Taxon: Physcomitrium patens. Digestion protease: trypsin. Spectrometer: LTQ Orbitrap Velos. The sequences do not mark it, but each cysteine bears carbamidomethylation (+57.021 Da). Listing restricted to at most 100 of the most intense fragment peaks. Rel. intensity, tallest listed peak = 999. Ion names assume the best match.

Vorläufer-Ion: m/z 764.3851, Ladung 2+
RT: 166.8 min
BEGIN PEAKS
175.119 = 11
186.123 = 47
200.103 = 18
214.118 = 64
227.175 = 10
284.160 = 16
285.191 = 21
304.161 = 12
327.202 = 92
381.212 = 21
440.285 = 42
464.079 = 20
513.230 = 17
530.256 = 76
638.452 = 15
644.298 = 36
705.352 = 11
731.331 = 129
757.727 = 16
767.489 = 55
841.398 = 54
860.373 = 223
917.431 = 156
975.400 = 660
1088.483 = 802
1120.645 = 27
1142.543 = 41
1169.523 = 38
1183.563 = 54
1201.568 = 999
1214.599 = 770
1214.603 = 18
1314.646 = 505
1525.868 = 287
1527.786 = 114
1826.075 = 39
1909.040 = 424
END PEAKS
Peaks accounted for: {"y1+ +R": 175.119, "y2+ +E": 304.161, "y4+ +PE": 530.256, "y5+ +N": 644.298, "y6+ +S": 731.331, "y7+ +E": 860.373, "y8+ +D": 975.400, "y9+ +I": 1088.483, "y10+ +L": 1201.568, "y11+ +I": 1314.646, "b2+ +NV": 214.118, "b3+ +I": 327.202, "b4+ +L": 440.285, "y4-NH3+": 513.230, "y10-H2O+": 1183.563, "a2+": 186.123, "internal IL": 227.175}
Rank 1: NVILIDESNPEER
Conf.: 99%
Runners-up: none found
Theoretical neutral mass: 1526.7577 Da
Precursor mass error: -1.3 ppm
Cleavages seen: 10 of 12
From protein: Spermatogenesis-associated protein 20-like TRX domain-containing protein (LOC112280049, A0A7I4D8I7)
Protein's organism: Physcomitrium patens